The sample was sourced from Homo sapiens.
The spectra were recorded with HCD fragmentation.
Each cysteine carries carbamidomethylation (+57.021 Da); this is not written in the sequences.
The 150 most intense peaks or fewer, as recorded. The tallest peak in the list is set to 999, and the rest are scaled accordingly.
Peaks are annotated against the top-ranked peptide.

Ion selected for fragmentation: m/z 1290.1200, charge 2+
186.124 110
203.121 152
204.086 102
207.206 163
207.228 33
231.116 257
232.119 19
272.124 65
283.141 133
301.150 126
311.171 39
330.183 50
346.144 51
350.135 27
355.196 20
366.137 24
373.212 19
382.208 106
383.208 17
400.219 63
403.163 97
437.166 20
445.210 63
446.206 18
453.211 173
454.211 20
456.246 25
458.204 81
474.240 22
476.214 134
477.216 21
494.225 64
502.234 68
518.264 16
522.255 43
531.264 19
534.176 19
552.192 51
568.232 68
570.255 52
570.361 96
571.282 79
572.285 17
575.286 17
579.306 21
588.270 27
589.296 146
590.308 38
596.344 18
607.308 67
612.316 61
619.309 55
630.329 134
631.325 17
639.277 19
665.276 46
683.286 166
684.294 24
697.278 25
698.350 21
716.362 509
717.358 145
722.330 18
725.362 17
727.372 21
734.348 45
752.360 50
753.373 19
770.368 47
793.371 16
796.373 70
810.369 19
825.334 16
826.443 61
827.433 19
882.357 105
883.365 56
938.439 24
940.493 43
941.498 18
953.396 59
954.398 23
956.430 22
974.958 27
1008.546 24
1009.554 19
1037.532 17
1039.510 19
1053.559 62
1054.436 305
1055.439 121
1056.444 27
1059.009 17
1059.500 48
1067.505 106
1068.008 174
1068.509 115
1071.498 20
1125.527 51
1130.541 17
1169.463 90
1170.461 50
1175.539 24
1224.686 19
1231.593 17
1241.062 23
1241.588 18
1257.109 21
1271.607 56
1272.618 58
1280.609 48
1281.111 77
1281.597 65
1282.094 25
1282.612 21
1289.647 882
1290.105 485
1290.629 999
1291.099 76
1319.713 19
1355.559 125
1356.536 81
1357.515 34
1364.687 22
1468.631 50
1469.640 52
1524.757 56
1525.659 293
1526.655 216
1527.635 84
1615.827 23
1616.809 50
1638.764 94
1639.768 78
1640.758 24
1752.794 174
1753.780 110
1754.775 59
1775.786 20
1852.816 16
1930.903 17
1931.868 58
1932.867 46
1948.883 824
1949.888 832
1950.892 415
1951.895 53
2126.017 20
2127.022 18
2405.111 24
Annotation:
| m/z | ion |
|---|---|
| 453.211 | y3 +YDR |
| 568.232 | y4 +D |
| 697.278 | y5 +E |
| 825.334 | y6 +Q |
| 882.357 | y7 +G |
| 953.396 | y8 +A |
| 1054.436 | y9 +T |
| 1169.463 | y10 +D |
| 1355.559 | y11 +W |
| 1468.631 | y12 +L |
| 1525.659 | y13 +G |
| 1638.764 | y14 +L |
| 1752.794 | y15 +N |
| 1948.883 | y17 +PV |
| 974.958 | y17^2 |
| 1067.505 | y19^2 +GK |
| 231.116 | b2 +VM |
| 330.183 | b3 +V |
| 445.210 | b4 +D |
| 502.234 | b5 +G |
| 630.329 | b6 +K |
| 727.372 | b7 +P |
| 826.443 | b8 +V |
| 940.493 | b9 +N |
| 1053.559 | b10 +L |
| 1524.757 | b14 |
| 2126.017 | b20 |
| 1930.903 | y17-H2O |
| 1931.868 | y17-NH3 |
| 1059.009 | y19-NH3^2 |
| 612.316 | b6-H2O |
| 203.121 | a2 |
| 474.240 | a5 |
| 1280.609 | precursor-H2O^2 |
| 186.124 | int. GK |
| 272.124 | int. VDG |
| 301.150 | int. DGK |
| 311.171 | int. PVN |
| 346.144 | int. MVD |
| 400.219 | int. VDGK |
| 403.163 | int. WDT |
| 232.119 | b2 iso1 |
| 454.211 | y3 iso1 |
| 883.365 | y7 iso1 |
| 941.498 | b9 iso1 |
| 954.398 | y8 iso1 |
| 1055.439 | y9 iso1 |
| 1056.444 | y9 iso2 |
| 1068.008 | y19^2 iso1 |
| 1068.509 | y19^2 iso2 |
| 1170.461 | y10 iso1 |
| 1281.111 | precursor-H2O^2 iso1 |
| 1469.640 | y12 iso1 |
| 1526.655 | y13 iso1 |
| 1639.768 | y14 iso1 |
| 1640.758 | y14 iso2 |
| 1932.867 | y17-NH3 iso1 |
| 1949.888 | y17 iso1 |
| 1950.892 | y17 iso2 |
| 1951.895 | y17 iso3 |
| 2127.022 | b20 iso1 |
Plausible peptides:
  VMVDGKPVNLGLWDTAGQEDYDR with an M+1 precursor (prob. 0.90)
Mods: none; Elemental formula: C112H172N30O38S; Matched intensity: 50%; Bonds covered: 19 of 22; Residues the ladder does not order: V1-M2, Y21-R23